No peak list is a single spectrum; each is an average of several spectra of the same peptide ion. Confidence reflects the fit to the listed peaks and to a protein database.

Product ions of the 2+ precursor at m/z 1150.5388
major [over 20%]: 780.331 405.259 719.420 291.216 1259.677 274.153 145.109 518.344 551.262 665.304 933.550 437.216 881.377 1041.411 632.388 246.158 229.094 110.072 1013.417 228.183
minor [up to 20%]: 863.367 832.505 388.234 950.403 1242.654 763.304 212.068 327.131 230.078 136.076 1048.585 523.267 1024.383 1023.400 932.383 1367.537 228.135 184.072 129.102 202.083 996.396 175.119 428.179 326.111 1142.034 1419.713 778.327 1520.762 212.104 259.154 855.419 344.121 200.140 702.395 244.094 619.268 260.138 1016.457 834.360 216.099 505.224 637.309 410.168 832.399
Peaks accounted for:
m/z 291.216: y1
m/z 405.259: y2
m/z 518.344: y3
m/z 632.388: y4
m/z 719.420: y5
m/z 832.505: y6
m/z 933.550: y7
m/z 1048.585: y8
m/z 1259.677: y10
m/z 1419.713: y11
m/z 1520.762: y12
m/z 274.153: b1
m/z 437.216: b2
m/z 551.262: b3
m/z 665.304: b4
m/z 780.331: b5
m/z 881.377: b6
m/z 1041.411: b7
m/z 1367.537: b10
m/z 388.234: y2-NH3
m/z 702.395: y5-NH3
m/z 1242.654: y10-NH3
m/z 763.304: b5-NH3
m/z 863.367: b6-H2O
m/z 1023.400: b7-H2O
m/z 1024.383: b7-NH3
m/z 246.158: a1
m/z 523.267: a3
m/z 637.309: a4
m/z 1013.417: a7
m/z 1142.034: p-NH3++
m/z 184.072: int SN-H2O
m/z 200.140: int NI-CO
m/z 202.083: int SN
m/z 212.104: int PN
m/z 228.135: int NI
m/z 229.094: int NN
m/z 230.078: int ND
m/z 327.131: int PND
m/z 344.121: int NND
m/z 428.179: int PNDT
m/z 136.076: Imm-Y
m/z 145.109: intact tag
Peptide candidates:
- [+144.1021]-EYNNDTC[+57.0215]PNDTISNINK[+144.1021]	0.99
Mods: an iTRAQ 4-plex tag on the N-terminus, carbamidomethylation on C7 and an iTRAQ 4-plex tag on K17
Elemental formula: C89[13C]6H150N26[15N]2O36S
Bonds covered: 15 of 16
Order taken from the database: P8-N9

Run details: Taxonomy: Plasmodium falciparum. Fragment ions were generated by HCD.